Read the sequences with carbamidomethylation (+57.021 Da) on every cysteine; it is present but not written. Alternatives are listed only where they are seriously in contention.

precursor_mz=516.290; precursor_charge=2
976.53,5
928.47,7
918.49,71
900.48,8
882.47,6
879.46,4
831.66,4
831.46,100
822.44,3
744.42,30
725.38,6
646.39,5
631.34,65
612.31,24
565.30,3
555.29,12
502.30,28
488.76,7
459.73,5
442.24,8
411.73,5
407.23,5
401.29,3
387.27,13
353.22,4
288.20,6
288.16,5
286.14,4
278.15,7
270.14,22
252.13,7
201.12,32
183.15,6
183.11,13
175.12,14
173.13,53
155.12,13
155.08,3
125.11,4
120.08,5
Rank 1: LSSLEDVLR
Estimated confidence: confident
Alternatives: n/a
Mods: none; Elemental formula: C44H78N12O16; Calculated mass: 1030.5659 Da; Backbone bonds with an ion: 8 of 8; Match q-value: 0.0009; Neutral mass: 1030.565 Da; Order taken from the database: none
Ion assignments:
976.53,5 unknown
928.47,7 unknown
918.49,71 y8
900.48,8 y8-H2O
882.47,6 unknown
879.46,4 unknown
831.66,4 unknown
831.46,100 y7
822.44,3 unknown
744.42,30 y6
725.38,6 unknown
646.39,5 unknown
631.34,65 y5
612.31,24 unknown
565.30,3 unknown
555.29,12 unknown
502.30,28 y4
488.76,7 unknown
459.73,5 unknown
442.24,8 unknown
411.73,5 unknown
407.23,5 y7-H2O++
401.29,3 unknown
387.27,13 y3
353.22,4 unknown
288.20,6 y2
288.16,5 b3
286.14,4 unknown
278.15,7 unknown
270.14,22 b3-H2O
252.13,7 unknown
201.12,32 b2
183.15,6 unknown
183.11,13 b2-H2O
175.12,14 y1
173.13,53 a2
155.12,13 unknown
155.08,3 unknown
125.11,4 unknown
120.08,5 unknown

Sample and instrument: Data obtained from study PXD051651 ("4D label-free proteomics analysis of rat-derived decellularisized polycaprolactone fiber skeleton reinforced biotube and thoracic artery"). The sample comes from Rattus norvegicus. Sample details: material: decellularized polycaprolactone fiber reinforced biotube. The sample was digested using trypsin. Acquisition: HCD on Orbitrap Fusion.